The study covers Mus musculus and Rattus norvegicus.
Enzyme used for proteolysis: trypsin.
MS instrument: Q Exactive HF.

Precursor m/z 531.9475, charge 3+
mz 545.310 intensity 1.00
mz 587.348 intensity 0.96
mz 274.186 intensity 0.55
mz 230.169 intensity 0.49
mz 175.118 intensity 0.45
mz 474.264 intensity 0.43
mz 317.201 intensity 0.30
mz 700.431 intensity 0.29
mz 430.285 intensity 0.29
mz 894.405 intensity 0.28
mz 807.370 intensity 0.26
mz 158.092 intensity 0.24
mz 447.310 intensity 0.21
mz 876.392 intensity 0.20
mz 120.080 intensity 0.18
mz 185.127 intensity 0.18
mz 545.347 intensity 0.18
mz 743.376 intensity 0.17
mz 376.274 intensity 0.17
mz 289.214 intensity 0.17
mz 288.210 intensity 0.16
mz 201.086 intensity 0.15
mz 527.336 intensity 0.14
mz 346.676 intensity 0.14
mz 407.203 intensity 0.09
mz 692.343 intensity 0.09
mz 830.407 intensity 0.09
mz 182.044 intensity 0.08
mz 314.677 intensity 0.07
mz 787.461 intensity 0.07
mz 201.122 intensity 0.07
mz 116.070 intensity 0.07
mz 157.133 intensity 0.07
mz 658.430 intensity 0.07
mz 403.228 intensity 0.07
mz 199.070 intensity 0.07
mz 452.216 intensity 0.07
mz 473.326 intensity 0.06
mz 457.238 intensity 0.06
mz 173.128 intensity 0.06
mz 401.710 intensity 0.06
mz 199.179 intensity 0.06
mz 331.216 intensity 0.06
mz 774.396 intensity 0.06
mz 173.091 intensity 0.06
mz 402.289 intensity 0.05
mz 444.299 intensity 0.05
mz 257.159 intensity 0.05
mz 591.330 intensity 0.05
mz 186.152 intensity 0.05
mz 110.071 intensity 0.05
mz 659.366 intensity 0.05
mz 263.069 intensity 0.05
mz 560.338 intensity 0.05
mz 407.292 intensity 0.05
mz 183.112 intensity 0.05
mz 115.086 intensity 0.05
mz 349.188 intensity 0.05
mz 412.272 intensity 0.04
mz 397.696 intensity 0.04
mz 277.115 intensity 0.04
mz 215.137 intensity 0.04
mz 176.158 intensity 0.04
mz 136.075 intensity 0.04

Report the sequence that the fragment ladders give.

Precursor m/z = 531.9475, charge = 3+, neutral mass = 1592.821 Da.

y-ion series, C-terminus onward, starting at 19.018 (water plus a proton):
y1 175.118: +156.100 = R
y2 274.186: +99.068 = V
y3 403.228: +129.042 = E
y4 474.264: +71.036 = A
y5 587.348: +113.084 = L/I
y6 700.431: +113.083 = L/I
y7 787.461: +87.030 = S
Last y -> MH+ (whole peptide): 806.37 = an unassigned stretch

Stepping through the b ions from the N-terminus, beginning from a proton (1.007):
b1 317.201: +316.194 = S with the terminal +229.16
b2 430.285: +113.084 = L/I
b3 545.310: +115.025 = D
b4 692.343: +147.033 = M(+15.99)
b5 807.370: +115.027 = D
b6 894.405: +87.035 = S

The peptide matched here is [TMT6plex]-SLDM[Oxidation]DSIIAEVR; its mass is calculated as 1592.828 Da. Telling L from I takes more than these masses.

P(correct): 99%
What each peak is:
ion	m/z
int. IA-CO	157.133
y1-NH3	158.092
int. AE-CO	173.091
int. SI-CO	173.128
y1	175.118
int. SI-H2O	183.112
int. IA	185.127
int. AE	201.086
int. SI	201.122
intact tag	230.169
y2-NH3	257.159
int. DM[Oxidation]	263.069
y2	274.186
b1	317.201
a2	402.289
y3	403.228
b2-H2O	412.272
b2	430.285
y4-NH3	457.238
y4	474.264
b3	545.310
y5	587.348
b4	692.343
y6	700.431
b5-CH4SO	743.376
y7	787.461
b5	807.370
b6-CH4SO	830.407
b6-H2O	876.392
b6	894.405